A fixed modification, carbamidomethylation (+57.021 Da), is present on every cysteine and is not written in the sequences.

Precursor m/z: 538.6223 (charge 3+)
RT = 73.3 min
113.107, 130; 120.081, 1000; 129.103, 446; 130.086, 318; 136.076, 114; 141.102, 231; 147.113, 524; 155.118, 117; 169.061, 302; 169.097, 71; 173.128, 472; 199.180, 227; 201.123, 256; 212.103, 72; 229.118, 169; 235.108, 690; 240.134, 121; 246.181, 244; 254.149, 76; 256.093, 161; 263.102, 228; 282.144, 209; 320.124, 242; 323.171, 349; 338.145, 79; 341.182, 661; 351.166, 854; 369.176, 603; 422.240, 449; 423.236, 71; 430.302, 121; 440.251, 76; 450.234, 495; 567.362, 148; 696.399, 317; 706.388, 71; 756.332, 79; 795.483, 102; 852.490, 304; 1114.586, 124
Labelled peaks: y1 +K (147.11), y2 +V (246.18), y4 +AI (430.30), y5 +H (567.36), y6 +E (696.40), y7 +V (795.48), y8 +G (852.49), y10 +DF (1114.59), y1-H2O (129.10), y1-NH3 (130.09), b2-H2O (169.06), b3-H2O (256.09), b4-H2O (369.18), int DFG (320.12), int EHA (338.15), immonium F (120.08)
First choice: EGSLIDFGVEHAIVK
Confidence: high
Precursor mass error: -0.6 ppm | Matched intensity: 44% | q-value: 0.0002 | Order not fixed by the main ion series: E1-I5, D6-F7, A12-I13

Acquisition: The sample was taken from Microbacterium sp. The sample: strain: HG3. Enzyme: trypsin. These spectra were measured on Q Exactive HF.